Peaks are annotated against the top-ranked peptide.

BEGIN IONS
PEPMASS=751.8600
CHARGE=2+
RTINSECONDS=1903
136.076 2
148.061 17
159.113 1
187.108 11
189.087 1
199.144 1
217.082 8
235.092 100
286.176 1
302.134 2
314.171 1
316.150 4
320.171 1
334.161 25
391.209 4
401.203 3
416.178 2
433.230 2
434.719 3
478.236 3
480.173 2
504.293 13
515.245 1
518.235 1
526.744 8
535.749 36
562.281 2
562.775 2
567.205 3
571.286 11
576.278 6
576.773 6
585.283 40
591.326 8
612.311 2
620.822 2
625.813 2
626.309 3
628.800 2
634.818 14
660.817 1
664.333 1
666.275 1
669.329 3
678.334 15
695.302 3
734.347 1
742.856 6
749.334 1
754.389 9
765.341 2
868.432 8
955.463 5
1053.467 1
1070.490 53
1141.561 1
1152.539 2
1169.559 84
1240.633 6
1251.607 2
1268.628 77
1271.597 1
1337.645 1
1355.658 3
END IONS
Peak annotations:
| m/z | ion |
|---|---|
| 148.061 | y1 |
| 235.092 | y2 |
| 334.161 | y3 |
| 433.230 | y4 |
| 749.334 | y7 |
| 320.171 | b2 |
| 391.209 | b3 |
| 504.293 | b4 |
| 591.326 | b5 |
| 754.389 | b6 |
| 868.432 | b7 |
| 434.719 | b7²⁺ |
| 955.463 | b8 |
| 478.236 | b8²⁺ |
| 1070.490 | b9 |
| 535.749 | b9²⁺ |
| 1169.559 | b10 |
| 585.283 | b10²⁺ |
| 1268.628 | b11 |
| 634.818 | b11²⁺ |
| 1355.658 | b12 |
| 678.334 | b12²⁺ |
| 217.082 | y2-H2O |
| 316.150 | y3-H2O |
| 1053.467 | b9-NH3 |
| 526.744 | b9-H2O²⁺ |
| 1152.539 | b10-NH3 |
| 576.278 | b10-H2O²⁺ |
| 576.773 | b10-NH3²⁺ |
| 1251.607 | b11-NH3 |
| 625.813 | b11-H2O²⁺ |
| 626.309 | b11-NH3²⁺ |
| 1337.645 | b12-H2O |
| 669.329 | b12-H2O²⁺ |
| 1141.561 | a10 |
| 1240.633 | a11 |
| 742.856 | precursor-H2O²⁺ |
| 159.113 | int VS-CO |
| 187.108 | int VS |
| 199.144 | int VV |
| 286.176 | int VVS |
| 302.134 | int SDV |
| 314.171 | int DVV |
| 401.203 | int SDVV |
| 416.178 | int NSDV |
| 480.173 | int YNSD |
| 136.076 | imm(Y) |
Peptide: RYALSYNSDVVSE [0.99]
PTMs: none; Molecular formula: C65H99N17O24; Theoretical neutral mass: 1501.7049 Da; Matched intensity: 94%; Cleavages seen: 11 of 12; Precursor neutral mass: 1501.705 Da; Order taken from the database: R1-Y2

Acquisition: Recorded for this sample: run type: standard. MS/MS fragmentation: HCD. Source: synthetic peptides.